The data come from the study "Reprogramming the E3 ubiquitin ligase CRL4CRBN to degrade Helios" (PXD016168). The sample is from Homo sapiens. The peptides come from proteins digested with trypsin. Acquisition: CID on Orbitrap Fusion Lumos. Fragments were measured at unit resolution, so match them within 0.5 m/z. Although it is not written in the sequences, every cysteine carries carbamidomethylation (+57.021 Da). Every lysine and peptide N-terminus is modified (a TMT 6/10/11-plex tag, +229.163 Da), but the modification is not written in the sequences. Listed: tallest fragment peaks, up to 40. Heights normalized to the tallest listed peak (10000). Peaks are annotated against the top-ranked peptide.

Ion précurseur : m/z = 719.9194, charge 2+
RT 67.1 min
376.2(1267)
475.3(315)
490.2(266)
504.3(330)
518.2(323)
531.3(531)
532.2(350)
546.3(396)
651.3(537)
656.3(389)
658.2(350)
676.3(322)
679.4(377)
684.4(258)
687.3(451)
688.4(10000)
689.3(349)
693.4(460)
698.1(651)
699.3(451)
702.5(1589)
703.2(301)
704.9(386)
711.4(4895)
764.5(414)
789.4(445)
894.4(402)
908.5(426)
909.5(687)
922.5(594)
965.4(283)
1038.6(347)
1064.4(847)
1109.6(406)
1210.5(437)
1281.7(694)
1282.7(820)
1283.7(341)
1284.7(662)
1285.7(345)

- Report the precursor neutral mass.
  1437.824 Da. Working: subtract the proton mass 1.00728 from the m/z, then multiply by 2.

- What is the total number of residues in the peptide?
  Its length is 9 residues.

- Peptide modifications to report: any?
  No, none.

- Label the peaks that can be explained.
  376.2 y1, 504.3 y2, 651.3 y3, 764.5 y4, 908.5 y6, 531.3 b3

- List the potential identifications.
  TAESGLFQK
Estimated confidence: 0.99
Competing matches: none in contention

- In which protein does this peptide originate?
  Zinc finger protein 304 (ZNF304, Q9HCX3), residues 79 to 87.